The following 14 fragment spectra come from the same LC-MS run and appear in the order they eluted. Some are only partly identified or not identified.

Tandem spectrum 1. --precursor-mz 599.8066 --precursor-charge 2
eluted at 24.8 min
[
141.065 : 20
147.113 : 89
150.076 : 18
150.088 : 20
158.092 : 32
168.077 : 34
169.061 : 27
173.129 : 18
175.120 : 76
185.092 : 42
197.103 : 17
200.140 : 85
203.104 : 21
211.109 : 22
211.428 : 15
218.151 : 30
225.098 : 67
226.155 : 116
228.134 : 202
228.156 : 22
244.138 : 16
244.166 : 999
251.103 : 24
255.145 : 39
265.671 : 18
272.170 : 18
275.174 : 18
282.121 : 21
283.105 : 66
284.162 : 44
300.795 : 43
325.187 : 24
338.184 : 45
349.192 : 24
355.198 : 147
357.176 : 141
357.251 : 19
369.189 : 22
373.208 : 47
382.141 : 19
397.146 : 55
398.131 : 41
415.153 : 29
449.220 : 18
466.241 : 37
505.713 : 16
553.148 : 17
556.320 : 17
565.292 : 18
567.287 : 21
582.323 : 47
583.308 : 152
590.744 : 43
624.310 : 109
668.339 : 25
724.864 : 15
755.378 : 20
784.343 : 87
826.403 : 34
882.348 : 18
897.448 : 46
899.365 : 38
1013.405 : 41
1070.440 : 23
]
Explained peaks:
147.113  y1
185.092  b2-H2O
200.140  y2-H2O
203.104  b2
218.151  y2
284.162  b3-H2O
355.198  b4-H2O
369.189  y7-H2O^2
373.208  b4
449.220  y9^2
466.241  y4-H2O
668.339  y6
755.378  y7
826.403  y8
897.448  y9
Top hit: TTVAASPSHEAK
Probability correct: 0.99
Calculated monoisotopic mass: 1197.5990 Da | Mass error: -0.3 ppm | Bonds covered: 7 of 11 | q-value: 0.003 | Neutral mass: 1197.599 Da | Order not shown by the fragments: P7-E10

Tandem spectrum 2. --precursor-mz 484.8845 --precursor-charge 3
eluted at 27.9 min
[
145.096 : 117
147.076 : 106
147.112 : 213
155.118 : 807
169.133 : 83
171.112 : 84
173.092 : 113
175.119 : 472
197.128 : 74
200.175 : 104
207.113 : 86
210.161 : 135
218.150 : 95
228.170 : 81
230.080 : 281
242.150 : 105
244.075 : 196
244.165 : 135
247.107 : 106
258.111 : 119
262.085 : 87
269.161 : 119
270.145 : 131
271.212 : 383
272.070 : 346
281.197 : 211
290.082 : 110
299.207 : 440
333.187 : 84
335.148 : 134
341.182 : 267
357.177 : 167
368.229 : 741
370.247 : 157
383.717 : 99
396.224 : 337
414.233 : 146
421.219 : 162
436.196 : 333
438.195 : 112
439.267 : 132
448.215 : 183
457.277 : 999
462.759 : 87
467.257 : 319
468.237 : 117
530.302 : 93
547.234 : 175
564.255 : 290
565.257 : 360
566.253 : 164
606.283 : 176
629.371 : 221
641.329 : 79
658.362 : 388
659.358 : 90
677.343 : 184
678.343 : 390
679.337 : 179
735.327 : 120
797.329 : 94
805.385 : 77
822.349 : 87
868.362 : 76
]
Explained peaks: none
Top hit: unknown
Neutral mass: 1451.632 Da

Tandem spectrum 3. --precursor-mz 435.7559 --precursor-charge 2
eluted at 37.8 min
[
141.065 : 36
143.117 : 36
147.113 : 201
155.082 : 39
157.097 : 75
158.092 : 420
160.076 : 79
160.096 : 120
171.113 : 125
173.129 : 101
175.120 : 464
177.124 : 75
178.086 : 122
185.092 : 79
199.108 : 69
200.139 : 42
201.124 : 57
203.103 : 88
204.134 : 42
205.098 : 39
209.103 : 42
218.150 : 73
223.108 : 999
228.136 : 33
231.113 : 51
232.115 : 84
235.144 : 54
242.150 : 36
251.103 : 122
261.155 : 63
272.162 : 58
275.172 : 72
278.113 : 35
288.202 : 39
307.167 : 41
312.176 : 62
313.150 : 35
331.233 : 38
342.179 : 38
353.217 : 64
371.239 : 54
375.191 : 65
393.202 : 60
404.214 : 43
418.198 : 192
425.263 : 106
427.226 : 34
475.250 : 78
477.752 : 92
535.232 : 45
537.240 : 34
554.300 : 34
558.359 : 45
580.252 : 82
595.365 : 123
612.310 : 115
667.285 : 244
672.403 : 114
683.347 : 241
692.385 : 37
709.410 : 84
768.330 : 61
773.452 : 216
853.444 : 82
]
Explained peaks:
147.113  y1
171.113  a2
199.108  b2
200.139  y2-H2O
201.124  y2-NH3
218.150  y2
313.150  b3
331.233  y3
558.359  y5
672.403  y6
773.452  y7
Top hit: PTNVQLAK
Probability correct: 0.75
Other contenders: none of these (prob. 0.25)
Neutral mass: 869.497 Da

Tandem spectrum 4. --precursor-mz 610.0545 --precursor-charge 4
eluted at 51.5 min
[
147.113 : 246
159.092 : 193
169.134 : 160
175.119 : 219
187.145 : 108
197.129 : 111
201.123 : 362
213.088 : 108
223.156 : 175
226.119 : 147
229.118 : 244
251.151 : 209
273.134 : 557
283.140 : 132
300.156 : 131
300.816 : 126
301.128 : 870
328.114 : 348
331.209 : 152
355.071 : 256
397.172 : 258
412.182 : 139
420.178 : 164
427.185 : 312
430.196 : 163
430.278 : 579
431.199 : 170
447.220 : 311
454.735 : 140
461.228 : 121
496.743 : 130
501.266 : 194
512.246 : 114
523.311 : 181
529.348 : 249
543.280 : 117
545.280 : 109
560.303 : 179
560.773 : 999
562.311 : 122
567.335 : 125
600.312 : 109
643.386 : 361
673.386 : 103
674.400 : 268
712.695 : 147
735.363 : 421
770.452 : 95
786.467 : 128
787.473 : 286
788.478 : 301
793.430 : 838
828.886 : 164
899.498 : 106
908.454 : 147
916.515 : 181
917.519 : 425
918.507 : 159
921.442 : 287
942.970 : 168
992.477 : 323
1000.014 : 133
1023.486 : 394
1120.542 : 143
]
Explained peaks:
175.119  y1
273.134  a2
301.128  b2
331.209  y3
420.178  b3-H2O
430.278  y4
529.348  y5
545.280  RPQY internal
560.773  b9-H2O^2
643.386  y6
735.363  b18^3
942.970  y16^2
1120.542  b9-H2O
Top hit: HYHLSSQERPQYEHNVVVGR at M+2
Probability correct: 0.85
Other contenders: none of these (prob. 0.15)
Calculated monoisotopic mass: 2434.1890 Da | Bonds covered: 8 of 19 | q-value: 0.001 | Neutral mass: 2436.189 Da (M+2 peak) | Order not shown by the fragments: H1-Y2, H3-L4, S5-H14

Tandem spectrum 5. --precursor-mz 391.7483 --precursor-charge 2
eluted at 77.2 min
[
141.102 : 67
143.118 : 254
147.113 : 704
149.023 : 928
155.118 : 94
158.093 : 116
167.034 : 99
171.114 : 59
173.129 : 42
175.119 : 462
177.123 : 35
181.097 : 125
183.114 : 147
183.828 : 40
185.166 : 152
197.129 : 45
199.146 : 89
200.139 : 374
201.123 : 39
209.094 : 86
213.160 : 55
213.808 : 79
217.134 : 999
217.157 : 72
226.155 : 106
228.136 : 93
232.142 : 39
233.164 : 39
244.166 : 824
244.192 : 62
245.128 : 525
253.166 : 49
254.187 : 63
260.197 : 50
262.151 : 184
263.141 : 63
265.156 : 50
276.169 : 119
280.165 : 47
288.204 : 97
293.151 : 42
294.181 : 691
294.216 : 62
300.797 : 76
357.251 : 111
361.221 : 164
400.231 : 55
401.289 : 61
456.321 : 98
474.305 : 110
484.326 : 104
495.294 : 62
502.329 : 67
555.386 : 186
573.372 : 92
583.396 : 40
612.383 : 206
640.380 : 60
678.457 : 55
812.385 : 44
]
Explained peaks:
143.118  a2
158.093  y1-NH3
171.114  b2
175.119  y1
200.139  a3
228.136  b3
288.204  y2
401.289  y3
484.326  y4
495.294  b6
612.383  y6
Top hit: GLGAT(-18.01)LLR
Probability correct: 0.75
Other contenders: none of these (prob. 0.25)
Neutral mass: 781.482 Da

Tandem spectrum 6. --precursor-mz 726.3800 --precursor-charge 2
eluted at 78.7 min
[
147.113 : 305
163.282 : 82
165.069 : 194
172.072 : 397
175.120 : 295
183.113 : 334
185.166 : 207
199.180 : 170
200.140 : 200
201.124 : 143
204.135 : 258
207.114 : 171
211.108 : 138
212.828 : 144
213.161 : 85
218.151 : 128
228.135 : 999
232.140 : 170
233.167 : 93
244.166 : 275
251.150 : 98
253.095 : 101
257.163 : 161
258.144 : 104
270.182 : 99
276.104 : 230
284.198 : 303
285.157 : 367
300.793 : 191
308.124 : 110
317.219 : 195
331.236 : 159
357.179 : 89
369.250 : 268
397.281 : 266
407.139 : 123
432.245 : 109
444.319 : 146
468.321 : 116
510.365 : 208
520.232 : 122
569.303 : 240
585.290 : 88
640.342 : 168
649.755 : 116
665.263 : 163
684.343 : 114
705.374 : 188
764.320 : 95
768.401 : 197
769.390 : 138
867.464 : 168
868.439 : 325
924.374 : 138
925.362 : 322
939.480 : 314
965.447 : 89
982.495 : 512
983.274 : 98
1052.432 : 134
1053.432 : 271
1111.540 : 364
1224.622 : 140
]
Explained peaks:
147.113  y1
200.140  a2
204.135  y2
211.108  b2-NH3
228.135  b2
317.219  y3
357.179  NLE internal
432.245  y4
569.303  y5
585.290  b5
640.342  y6
768.401  y7
867.464  y8
982.495  y9
1111.540  y10
1224.622  y11
Top hit: LNLEDVQAHDLGK
Probability correct: 0.99
Calculated monoisotopic mass: 1450.7416 Da | Mass error: +2.6 ppm | Bonds covered: 11 of 12 | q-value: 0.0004 | Neutral mass: 1450.745 Da | Order not shown by the fragments: L1-N2

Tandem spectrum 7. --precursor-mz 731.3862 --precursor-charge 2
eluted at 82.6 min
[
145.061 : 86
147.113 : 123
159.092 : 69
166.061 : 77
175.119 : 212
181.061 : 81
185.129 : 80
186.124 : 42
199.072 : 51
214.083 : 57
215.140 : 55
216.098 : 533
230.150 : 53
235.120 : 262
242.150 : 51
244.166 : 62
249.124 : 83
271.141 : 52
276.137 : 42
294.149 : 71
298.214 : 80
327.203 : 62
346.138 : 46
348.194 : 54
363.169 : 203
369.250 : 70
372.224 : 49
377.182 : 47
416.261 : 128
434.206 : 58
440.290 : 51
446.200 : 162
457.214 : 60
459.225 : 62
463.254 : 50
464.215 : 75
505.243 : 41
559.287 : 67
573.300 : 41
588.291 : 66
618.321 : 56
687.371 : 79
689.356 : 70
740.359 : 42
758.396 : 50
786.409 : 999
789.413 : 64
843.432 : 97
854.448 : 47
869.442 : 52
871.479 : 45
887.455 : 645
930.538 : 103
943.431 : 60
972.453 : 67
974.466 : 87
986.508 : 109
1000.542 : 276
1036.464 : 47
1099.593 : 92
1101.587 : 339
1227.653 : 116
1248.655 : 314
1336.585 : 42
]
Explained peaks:
175.119  y1
235.120  b2
588.291  y5
687.371  y6
758.396  y7
854.448  y8-NH3
871.479  y8
986.508  y9
1099.593  y10
1227.653  y11
Top hit: PHQIDIAVPANMR
Probability correct: 0.90
Calculated monoisotopic mass: 1460.7558 Da | Mass error: +1.4 ppm | Bonds covered: 8 of 12 | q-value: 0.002 | Neutral mass: 1460.758 Da | Order not shown by the fragments: P1-H2, P9-M12

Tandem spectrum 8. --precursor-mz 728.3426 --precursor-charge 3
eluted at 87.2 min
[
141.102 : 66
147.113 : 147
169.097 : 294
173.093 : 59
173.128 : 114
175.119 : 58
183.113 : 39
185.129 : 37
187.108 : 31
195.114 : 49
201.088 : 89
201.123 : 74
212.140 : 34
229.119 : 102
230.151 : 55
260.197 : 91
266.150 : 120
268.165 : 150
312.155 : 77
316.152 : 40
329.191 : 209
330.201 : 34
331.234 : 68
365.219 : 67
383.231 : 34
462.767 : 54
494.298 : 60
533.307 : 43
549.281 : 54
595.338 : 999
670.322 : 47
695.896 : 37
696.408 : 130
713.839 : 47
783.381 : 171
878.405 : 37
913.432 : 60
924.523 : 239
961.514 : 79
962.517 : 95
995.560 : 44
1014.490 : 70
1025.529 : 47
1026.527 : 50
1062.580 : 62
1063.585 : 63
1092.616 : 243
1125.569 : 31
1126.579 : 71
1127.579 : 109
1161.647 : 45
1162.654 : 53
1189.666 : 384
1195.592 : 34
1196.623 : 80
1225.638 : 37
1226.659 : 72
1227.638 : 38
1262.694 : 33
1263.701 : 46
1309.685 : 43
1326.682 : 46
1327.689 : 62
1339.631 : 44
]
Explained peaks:
173.093  a2
175.119  y1
201.088  b2
549.281  y4
783.381  y6
Top hit: AEVM(+15.99)VASHNEDTVSFTLC(+57.02)R at M+1
Probability correct: 0.35
Other contenders: none of these (prob. 0.65)
Neutral mass: 2182.006 Da (M+1 peak)

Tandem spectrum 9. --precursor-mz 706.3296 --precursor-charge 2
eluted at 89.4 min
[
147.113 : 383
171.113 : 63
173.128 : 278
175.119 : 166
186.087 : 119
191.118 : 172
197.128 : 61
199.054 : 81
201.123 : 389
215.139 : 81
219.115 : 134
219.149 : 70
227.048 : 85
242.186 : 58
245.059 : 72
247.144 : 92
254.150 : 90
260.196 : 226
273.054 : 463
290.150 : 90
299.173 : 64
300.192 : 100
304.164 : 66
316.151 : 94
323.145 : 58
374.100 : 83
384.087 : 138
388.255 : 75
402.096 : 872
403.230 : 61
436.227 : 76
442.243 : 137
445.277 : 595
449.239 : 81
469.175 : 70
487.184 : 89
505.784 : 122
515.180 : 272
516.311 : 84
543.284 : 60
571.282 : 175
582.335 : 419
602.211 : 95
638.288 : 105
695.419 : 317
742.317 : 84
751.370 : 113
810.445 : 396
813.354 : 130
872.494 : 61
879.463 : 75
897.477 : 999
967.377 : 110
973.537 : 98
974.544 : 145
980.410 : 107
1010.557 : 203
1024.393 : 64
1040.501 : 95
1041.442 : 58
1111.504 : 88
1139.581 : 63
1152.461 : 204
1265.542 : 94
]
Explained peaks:
147.113  y1
173.128  LS-CO internal
186.087  GQ internal
201.123  LS internal
242.186  y2-H2O
245.059  a2
260.196  y2
273.054  b2
299.173  GQL internal
316.151  LSD internal
323.145  HGQ internal
374.100  a3
384.087  b3-H2O
388.255  y3
402.096  b3
436.227  LHGQ internal
445.277  y4
449.239  y8^2
487.184  a4
505.784  y9^2
515.180  b4
582.335  y5
602.211  b5
695.419  y6
810.445  y7
879.463  y8-H2O
897.477  y8
967.377  b8
1010.557  y9
1024.393  b9
1152.461  b10
1265.542  b11
Top hit: C(+39.99)EELSDLHGQLK
Probability correct: 0.75
Other contenders: none of these (prob. 0.25)
Neutral mass: 1410.645 Da

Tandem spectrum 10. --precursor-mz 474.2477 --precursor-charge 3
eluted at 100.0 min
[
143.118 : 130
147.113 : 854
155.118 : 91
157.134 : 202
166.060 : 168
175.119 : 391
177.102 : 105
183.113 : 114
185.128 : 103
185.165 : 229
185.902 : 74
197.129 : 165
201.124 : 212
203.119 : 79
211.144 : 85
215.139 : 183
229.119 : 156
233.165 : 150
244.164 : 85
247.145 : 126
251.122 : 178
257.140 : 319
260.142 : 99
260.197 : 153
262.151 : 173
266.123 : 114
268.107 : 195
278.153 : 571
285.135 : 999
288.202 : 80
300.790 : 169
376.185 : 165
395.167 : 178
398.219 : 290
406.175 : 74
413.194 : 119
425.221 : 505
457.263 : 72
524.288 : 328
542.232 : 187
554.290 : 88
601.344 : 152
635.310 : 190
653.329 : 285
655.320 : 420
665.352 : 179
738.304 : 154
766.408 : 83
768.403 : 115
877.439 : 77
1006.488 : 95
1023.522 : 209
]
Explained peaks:
147.113  y1
201.124  EV-CO internal
229.119  EV internal
233.165  a2
247.145  VF internal
257.140  FH-CO internal
260.142  y2-H2O
266.123  HQ internal
278.153  y2
285.135  FH internal
376.185  EVF internal
395.167  HQQ(+0.98) internal
398.219  b3
413.194  FHQ internal
425.221  y3
524.288  y4
542.232  FHQQ(+0.98) internal
653.329  y5
655.320  b5
766.408  y6
768.403  b6
1006.488  y8-NH3
1023.522  y8
Top hit: IFHQQ(+0.98)LEVFMK
Probability correct: 0.80
Other contenders: IFHQ(+0.98)QLEVFMK (prob. 0.20)
Neutral mass: 1419.721 Da

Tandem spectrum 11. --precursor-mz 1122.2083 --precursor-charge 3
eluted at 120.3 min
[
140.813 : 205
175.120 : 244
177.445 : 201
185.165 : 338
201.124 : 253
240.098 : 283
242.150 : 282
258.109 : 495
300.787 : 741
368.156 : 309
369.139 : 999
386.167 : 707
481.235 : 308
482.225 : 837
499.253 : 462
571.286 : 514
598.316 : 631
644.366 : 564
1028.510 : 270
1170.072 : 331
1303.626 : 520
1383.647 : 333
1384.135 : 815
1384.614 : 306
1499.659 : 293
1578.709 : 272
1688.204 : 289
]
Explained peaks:
175.120  y1
240.098  b2-H2O
242.150  QL internal
258.109  b2
368.156  b3-H2O
369.139  b3-NH3
386.167  b3
481.235  b4-H2O
482.225  b4-NH3
499.253  b4
598.316  b5
644.366  y6
1028.510  y19^2
1303.626  y25^2
1383.647  y26^2
Top hit: QEQLVC(+57.02)PGNPGQLGLDDREPAGSWDLAVEGR at M+1
Probability correct: 0.90
Calculated monoisotopic mass: 3362.5950 Da | Bonds covered: 8 of 30 | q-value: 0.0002 | Neutral mass: 3363.603 Da (M+1 peak) | Order not shown by the fragments: Q1-E2, P7-Q12, L13-D25, L26-G30

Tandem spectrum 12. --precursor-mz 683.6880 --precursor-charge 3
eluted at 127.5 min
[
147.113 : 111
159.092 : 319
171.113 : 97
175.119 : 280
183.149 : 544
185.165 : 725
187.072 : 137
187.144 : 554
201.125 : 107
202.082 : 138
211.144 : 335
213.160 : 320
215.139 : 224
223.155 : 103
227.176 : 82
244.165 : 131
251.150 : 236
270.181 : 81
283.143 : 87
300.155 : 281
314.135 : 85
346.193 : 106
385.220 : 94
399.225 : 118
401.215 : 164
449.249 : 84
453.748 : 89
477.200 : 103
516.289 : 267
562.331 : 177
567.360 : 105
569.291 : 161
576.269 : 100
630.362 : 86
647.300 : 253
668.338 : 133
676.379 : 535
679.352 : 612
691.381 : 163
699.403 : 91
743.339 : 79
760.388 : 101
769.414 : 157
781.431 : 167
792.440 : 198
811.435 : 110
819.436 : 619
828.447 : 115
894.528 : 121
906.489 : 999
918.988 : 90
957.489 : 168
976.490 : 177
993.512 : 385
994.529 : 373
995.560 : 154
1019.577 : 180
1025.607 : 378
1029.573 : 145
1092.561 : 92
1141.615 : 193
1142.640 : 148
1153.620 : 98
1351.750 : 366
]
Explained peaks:
175.119  y1
187.144  a2
215.139  b2
385.220  y3-NH3
453.748  y7^2
516.289  y4
679.352  y5
699.403  b6
792.440  y6
828.447  b7
957.489  b8
976.490  y8-NH3
993.512  y8
Top hit: TIKDLQEEVSNLYNNIR
Probability correct: 0.90
Calculated monoisotopic mass: 2048.0538 Da | Mass error: -5.7 ppm | Bonds covered: 10 of 16 | Neutral mass: 2048.042 Da | Order not shown by the fragments: T1-I2, K3-Q6, N14-I16

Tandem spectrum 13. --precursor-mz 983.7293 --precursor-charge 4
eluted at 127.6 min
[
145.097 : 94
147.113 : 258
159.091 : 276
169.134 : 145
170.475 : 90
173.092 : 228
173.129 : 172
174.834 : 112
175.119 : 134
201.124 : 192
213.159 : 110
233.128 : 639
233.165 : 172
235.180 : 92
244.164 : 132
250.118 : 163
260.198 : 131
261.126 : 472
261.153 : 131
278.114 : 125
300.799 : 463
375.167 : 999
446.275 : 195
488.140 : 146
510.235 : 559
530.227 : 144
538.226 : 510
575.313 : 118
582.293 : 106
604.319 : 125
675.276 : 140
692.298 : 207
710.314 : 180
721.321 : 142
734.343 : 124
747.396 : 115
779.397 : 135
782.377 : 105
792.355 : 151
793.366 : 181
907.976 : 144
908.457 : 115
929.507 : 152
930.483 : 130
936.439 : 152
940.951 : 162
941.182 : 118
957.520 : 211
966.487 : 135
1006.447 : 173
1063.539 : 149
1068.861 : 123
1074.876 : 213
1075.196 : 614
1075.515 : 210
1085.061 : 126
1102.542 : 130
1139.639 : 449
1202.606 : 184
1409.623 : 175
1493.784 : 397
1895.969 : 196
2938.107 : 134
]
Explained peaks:
145.097  a2
147.113  y1
159.091  imm(W)
173.092  b2
260.198  y2
375.167  PYN internal
446.275  y3
530.227  b5-NH3
538.226  PYNY internal
575.313  y4
692.298  b6-H2O
710.314  b6
747.396  y13^2
907.976  y16^2
929.507  y8
957.520  y17^2
1063.539  y19^2
1074.876  y29^3
1102.542  b10
1139.639  y10
1493.784  y13
1895.969  y17-H2O
Top hit: ATPYNYPVPVRDN(+0.98)GNM(+15.99)PDVPSHPQEPLGPSLEWLK
Probability correct: 0.70
Other contenders: ATPYNYPVPVRDNGN(+0.98)M(+15.99)PDVPSHPQEPLGPSLEWLK (prob. 0.15); none of these (prob. 0.15)
Neutral mass: 3930.888 Da

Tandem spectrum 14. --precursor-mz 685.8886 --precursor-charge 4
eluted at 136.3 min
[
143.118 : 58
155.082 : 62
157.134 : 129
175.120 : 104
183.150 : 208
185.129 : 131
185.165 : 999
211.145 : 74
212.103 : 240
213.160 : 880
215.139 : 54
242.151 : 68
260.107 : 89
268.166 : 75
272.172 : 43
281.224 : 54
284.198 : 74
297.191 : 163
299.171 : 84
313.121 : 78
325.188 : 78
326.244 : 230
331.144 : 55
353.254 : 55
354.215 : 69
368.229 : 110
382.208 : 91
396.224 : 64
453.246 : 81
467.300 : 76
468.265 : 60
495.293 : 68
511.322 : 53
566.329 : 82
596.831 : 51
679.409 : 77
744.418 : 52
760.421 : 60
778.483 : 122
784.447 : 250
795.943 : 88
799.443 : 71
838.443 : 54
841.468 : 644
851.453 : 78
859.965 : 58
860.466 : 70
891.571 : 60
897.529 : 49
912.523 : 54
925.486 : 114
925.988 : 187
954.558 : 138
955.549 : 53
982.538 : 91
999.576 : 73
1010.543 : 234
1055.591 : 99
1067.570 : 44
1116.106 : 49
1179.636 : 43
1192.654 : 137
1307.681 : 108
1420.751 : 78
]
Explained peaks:
155.082  GP internal
157.134  LA-CO internal
175.120  y1
183.150  PL-CO internal
185.129  LA internal
185.165  a2
211.145  PL internal
212.103  GGP internal
213.160  b2
215.139  TI internal
242.151  LAG internal
260.107  MQ internal
268.166  GPL internal
284.198  VLA internal
299.171  QAV internal
325.188  GGPL internal
326.244  b3
331.144  MQA internal
468.265  y3
511.322  b6
596.831  y9^2
744.418  y5
760.421  y12^2
778.483  b9
795.943  y13^2
841.468  y6
851.453  y14-NH3^2
859.965  y14^2
860.466  y14^2 iso1
891.571  b10
925.486  y15^2
925.988  y15^2 iso1
954.558  y7
1010.543  y17^2
1055.591  y8
1192.654  y9
1307.681  y10
1420.751  y11
Top hit: LVLAGGPLGIMQAVLDHTIPYLH(+57.02)VR
Probability correct: 0.75
Other contenders: none of these (prob. 0.25)
Neutral mass: 2739.525 Da

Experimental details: The material is from Rattus norvegicus. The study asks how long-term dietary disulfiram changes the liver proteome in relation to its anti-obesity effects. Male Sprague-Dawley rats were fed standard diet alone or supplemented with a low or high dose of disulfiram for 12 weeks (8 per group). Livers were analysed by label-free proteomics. Conditions of this sample: strain: Sprague-Dawley; material: liver; treatment: none (standard diet alone); dose: 0 mg/kg body weight; medium: standard diet; time: 12 weeks. The proteins underwent trypsin digestion. Instrument = Q Exactive; fragmentation = HCD.